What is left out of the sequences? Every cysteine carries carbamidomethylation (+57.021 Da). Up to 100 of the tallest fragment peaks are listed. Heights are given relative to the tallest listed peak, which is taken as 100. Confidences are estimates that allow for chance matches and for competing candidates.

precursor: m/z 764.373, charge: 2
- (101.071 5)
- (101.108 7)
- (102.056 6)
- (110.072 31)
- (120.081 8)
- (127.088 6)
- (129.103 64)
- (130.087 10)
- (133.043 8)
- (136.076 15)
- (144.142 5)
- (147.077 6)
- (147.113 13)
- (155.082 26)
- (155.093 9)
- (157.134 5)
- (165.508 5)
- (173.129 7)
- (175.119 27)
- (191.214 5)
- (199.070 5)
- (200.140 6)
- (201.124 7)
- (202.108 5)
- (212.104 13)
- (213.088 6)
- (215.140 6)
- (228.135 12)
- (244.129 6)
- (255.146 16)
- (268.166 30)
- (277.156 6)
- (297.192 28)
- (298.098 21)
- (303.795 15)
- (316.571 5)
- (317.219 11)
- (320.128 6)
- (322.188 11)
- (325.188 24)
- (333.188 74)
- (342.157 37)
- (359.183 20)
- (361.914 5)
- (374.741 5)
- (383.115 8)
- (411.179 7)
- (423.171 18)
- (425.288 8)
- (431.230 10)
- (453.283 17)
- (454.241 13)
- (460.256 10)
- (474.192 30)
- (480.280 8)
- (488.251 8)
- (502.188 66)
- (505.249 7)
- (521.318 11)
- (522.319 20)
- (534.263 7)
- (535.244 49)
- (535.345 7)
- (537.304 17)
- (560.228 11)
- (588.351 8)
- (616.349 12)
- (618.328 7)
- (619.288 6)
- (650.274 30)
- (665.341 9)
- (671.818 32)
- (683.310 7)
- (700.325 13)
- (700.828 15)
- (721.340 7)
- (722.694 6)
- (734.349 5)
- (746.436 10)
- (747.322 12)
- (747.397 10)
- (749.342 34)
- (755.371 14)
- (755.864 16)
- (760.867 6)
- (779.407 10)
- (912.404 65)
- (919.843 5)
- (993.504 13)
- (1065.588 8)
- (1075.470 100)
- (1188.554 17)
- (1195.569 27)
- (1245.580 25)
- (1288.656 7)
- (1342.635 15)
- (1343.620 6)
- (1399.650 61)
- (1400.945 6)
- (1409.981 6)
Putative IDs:
- KGPGLYYVDSDGTR	fairly confident, 90%
Modifications: none
Elemental formula: C67H102N18O23
Calculated mass: 1526.7365 Da
Cleavages seen: 11 of 13
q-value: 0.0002
From protein: Proteasome subunit beta (LOC116296427, A0A6P8HV76)
Position in protein: 181-194
Neutral mass: 1526.731 Da
Annotated peaks: 101.108 = a1; 127.088 = internal GP-CO; 136.076 = imm(Y); 155.082 = internal GP; 175.119 = y1; 212.104 = internal GPG; 268.166 = internal PGL; 277.156 = internal LY; 322.188 = b4-H2O; 325.188 = internal GPGL; 333.188 = y3; 425.288 = a5; 431.230 = b8-NH3++; 453.283 = b5; 488.251 = b9-H2O++; 535.244 = y5; 588.351 = a6; 616.349 = b6; 650.274 = y6; 671.818 = y12++; 700.325 = y13++; 700.828 = y13++ isotope; 749.342 = y7; 755.371 = precursor-H2O++; 755.864 = precursor-NH3++; 779.407 = b7; 912.404 = y8; 993.504 = b9; 1075.470 = y9; 1188.554 = y10; 1195.569 = b11; 1245.580 = y11; 1342.635 = y12; 1399.650 = y13

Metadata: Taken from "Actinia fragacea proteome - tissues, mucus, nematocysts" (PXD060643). The material is from Actinia fragacea. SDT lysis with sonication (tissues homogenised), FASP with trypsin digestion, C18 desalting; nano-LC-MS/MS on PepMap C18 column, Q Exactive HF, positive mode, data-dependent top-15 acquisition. Recorded for this sample: extract: SDT buffer protein extract, trypsin digest. The digestion used trypsin. How were the spectra acquired? On Q Exactive HF, using HCD.